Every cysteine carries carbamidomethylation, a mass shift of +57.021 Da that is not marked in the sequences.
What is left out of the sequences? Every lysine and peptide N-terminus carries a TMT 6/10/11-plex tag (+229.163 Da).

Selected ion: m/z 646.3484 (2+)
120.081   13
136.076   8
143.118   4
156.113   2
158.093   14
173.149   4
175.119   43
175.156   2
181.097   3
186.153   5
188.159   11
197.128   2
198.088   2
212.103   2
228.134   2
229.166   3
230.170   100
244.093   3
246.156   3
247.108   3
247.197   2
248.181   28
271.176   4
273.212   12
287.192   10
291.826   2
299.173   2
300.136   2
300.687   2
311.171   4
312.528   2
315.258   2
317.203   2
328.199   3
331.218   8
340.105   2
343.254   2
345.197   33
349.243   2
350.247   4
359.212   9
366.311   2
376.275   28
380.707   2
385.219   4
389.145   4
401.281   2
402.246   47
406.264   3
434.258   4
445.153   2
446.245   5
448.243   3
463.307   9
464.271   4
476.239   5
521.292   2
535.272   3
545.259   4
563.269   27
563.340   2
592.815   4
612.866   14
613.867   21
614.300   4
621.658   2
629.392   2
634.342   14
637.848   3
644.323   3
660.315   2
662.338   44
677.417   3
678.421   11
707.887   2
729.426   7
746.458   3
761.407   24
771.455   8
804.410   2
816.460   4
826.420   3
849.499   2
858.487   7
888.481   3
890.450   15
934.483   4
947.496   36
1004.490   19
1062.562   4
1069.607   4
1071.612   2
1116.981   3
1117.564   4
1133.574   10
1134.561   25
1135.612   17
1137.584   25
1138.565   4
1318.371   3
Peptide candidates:
1) DMSVVEGGLR: 0.99
Formula: C51[13C]4H95N14[15N]O18S
Mass error: +1.4 ppm
Backbone bonds with an ion: 8 of 9
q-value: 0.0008
Taxon: Homo sapiens
Identified fragments: y1+ 175.119 | y4+ 402.246 | y7+ 729.426 | y8+ 816.460 | y9+ 947.496 | b1+ 345.197 | b2+ 476.239 | b3+ 563.269 | b4+ 662.338 | b5+ 761.407 | b6+ 890.450 | b8+ 1004.490 | y1-NH3+ 158.093 | y2-NH3+ 271.176 | y3-NH3+ 328.199 | y4-NH3+ 385.219 | b3-H2O+ 545.259 | b4-H2O+ 644.323 | a1+ 317.203 | a2+ 448.243 | a3+ 535.272 | a4+ 634.342 | internal GGL 228.134 | internal EGG 244.093 | whole tag 230.170

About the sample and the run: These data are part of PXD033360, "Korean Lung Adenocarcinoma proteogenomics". Organism: Homo sapiens. Peptides were produced with trypsin as the protease. Fragmentation by HCD; spectra measured on Q Exactive.